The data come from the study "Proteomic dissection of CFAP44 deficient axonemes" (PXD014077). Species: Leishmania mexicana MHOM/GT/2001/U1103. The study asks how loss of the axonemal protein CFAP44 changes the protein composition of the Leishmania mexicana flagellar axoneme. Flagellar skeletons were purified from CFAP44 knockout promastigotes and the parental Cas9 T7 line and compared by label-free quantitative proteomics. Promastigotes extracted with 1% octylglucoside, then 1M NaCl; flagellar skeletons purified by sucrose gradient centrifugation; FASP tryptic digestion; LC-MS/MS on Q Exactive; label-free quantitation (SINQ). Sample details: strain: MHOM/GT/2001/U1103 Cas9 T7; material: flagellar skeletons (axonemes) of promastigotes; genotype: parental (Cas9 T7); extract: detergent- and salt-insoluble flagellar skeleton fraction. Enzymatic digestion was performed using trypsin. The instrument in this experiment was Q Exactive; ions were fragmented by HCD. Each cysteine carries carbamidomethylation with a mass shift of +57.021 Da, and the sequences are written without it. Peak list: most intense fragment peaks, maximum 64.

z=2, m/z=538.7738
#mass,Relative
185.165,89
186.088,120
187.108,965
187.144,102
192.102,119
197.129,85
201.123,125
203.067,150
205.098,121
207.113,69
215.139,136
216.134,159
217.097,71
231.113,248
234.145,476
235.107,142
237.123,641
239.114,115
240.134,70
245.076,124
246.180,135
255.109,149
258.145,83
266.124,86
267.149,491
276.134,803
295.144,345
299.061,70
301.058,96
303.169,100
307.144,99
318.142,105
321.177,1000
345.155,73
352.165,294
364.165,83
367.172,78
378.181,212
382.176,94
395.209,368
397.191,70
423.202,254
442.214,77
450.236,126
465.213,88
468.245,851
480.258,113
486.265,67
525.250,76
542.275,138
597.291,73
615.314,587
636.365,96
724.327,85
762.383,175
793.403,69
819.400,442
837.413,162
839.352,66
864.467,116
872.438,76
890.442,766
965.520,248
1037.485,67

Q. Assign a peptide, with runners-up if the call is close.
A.
#1 SVAGFFFSSK: 0.99

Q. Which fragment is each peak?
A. 234.145 -> y2; 321.177 -> y3; 468.245 -> y4; 615.314 -> y5; 762.383 -> y6; 819.400 -> y7; 890.442 -> y8; 187.108 -> b2; 258.145 -> b3; 216.134 -> y2-H2O; 303.169 -> y3-H2O; 450.236 -> y4-H2O; 872.438 -> y8-H2O; 240.134 -> b3-H2O; 205.098 -> internal-GF; 207.113 -> internal-FS-CO; 217.097 -> internal-FS-H2O; 235.107 -> internal-FS; 267.149 -> internal-FF-CO; 276.134 -> internal-AGF; 295.144 -> internal-FF; 352.165 -> internal-GFF; 364.165 -> internal-FFS-H2O; 382.176 -> internal-FFS; 423.202 -> internal-AGFF; 442.214 -> internal-FFF